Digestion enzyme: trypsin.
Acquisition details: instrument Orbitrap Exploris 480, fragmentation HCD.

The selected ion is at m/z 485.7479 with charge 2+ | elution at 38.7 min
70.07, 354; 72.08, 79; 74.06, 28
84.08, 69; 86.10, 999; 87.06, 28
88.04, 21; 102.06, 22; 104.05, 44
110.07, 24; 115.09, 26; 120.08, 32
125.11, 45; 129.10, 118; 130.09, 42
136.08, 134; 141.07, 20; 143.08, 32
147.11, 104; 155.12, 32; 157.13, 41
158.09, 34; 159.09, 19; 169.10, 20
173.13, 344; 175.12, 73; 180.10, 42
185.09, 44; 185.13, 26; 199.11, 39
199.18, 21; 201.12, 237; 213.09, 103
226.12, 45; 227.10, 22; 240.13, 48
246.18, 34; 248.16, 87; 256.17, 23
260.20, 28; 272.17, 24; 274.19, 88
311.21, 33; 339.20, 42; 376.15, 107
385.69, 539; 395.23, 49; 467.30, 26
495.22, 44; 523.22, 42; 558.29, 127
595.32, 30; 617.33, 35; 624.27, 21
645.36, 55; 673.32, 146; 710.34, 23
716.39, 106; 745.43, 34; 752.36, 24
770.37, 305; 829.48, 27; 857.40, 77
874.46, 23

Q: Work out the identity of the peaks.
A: y1 +K = 147.11; y2 +T = 248.16; y3 +F = 395.23; y4 +Y = 558.29; y5 +D = 673.32; y6 +P = 770.37; y6(2+) = 385.69; y7 +S = 857.40; b2 +LS = 201.12; y1-H2O = 129.10; y1-NH3 = 130.09; y6-H2O = 752.36; a2 = 173.13; internal SP = 185.09; internal PD = 213.09; internal PDY = 376.15; internal PDYF = 523.22; internal PDYFT = 624.27; immonium P = 70.07; immonium T = 74.06; immonium K-NH3 = 84.08; immonium L/I = 86.10; immonium D = 88.04; immonium F = 120.08; immonium Y = 136.08

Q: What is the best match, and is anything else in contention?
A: LSPDYFTK
ID confidence: confident
Alternative assignments: none found
Probably co-isolated: AAIAEEIVR [z=2] - b2 = 143.08; y1 = 175.12; b3 = 256.17; y2 = 274.19; y5 = 645.36; y6 = 716.39; y7 = 829.48